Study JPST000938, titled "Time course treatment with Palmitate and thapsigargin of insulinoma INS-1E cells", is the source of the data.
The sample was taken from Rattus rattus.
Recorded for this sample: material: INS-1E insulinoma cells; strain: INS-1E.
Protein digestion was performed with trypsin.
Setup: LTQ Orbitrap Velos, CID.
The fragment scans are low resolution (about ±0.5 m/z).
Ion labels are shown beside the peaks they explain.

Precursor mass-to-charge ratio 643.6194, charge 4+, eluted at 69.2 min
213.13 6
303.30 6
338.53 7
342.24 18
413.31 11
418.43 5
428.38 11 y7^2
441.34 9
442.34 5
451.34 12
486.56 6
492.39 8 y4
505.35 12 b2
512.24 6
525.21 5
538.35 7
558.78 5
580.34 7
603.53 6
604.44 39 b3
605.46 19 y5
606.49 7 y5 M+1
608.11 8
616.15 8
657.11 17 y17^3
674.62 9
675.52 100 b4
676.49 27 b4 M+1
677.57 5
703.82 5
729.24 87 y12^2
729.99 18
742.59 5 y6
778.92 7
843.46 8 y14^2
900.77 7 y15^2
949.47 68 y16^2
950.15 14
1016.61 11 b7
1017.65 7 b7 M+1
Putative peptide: [+304.2054]-SLVAPDEVPYLLDLHLFLGR (confidence 99%)
Mods: an iTRAQ 8-plex tag on the N-terminus | Formula: C114[13C]7H191N28[15N]O32 | Theoretical neutral mass: 2570.4415 Da | Precursor mass error: +2.7 ppm | Intensity explained: 69% | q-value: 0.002 | Protein: ATP-dependent RNA helicase DDX54 (Ddx54, D3ZHY6) | Measured neutral mass: 2570.448 Da | Order taken from the database: S1-L2, P9-D13, F17-R20